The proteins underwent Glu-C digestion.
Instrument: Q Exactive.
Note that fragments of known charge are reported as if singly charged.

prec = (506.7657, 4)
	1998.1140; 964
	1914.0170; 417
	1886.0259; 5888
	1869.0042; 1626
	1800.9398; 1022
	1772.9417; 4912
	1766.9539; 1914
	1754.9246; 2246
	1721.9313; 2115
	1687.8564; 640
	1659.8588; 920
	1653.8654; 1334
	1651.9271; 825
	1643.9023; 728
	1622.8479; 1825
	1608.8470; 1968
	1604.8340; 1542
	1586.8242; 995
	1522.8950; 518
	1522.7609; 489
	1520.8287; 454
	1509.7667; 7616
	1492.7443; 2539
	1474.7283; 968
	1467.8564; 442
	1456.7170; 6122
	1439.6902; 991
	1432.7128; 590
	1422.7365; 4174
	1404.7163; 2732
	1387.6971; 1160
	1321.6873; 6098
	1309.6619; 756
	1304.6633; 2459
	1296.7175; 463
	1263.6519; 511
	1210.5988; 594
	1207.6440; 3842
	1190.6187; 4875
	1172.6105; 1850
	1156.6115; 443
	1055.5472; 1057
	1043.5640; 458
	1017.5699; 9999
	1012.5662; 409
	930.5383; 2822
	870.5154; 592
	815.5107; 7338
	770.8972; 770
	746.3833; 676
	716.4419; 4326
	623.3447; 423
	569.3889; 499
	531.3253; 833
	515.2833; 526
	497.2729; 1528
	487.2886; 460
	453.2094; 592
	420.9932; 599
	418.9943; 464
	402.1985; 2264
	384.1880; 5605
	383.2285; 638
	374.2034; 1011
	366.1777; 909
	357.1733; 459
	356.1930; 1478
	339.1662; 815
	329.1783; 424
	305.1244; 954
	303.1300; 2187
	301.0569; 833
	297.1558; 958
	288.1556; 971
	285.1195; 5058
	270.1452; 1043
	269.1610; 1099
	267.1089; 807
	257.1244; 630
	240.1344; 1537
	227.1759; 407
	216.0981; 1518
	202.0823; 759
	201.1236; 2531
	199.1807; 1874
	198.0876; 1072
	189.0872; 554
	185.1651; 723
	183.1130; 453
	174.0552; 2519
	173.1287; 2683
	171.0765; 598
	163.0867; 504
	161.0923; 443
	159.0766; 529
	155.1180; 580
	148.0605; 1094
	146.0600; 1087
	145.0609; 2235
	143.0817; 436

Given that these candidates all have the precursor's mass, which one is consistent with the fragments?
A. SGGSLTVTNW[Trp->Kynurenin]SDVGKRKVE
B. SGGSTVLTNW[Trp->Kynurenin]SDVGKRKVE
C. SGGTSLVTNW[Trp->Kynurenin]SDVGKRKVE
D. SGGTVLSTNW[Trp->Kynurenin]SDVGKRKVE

D, SGGTVLSTNW[Trp->Kynurenin]SDVGKRKVE.

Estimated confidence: fairly high
Annotated peaks:
1017.5699: y9
1509.7667: y13
815.5107: y7
1321.6873: y11
384.1880: b5-H2O
285.1195: b4-H2O
1190.6187: y10-NH3
716.4419: y6
1422.7365: y12
1207.6440: y10
930.5383: y8
1404.7163: y12-H2O
173.1287: int. TV-CO
1492.7443: y13-NH3
201.1236: int. TV
1304.6633: y11-NH3
402.1985: b5
145.0609: b2
303.1300: b4
1721.9313: y15
1622.8479: y14
1604.8340: y14-H2O
497.2729: b6-H2O
216.0981: int. TN
148.0605: y1
198.0876: int. TN-H2O
374.2034: a5
305.1244: int. NW[Trp->Kynurenin]
531.3253: y4
202.0823: b3
746.3833: y13-H2O++
171.0765: int. ST-H2O
189.0872: int. ST
159.0766: int. GT
515.2833: b6
487.2886: a6
183.1130: int. TV-H2O
161.0923: int. ST-CO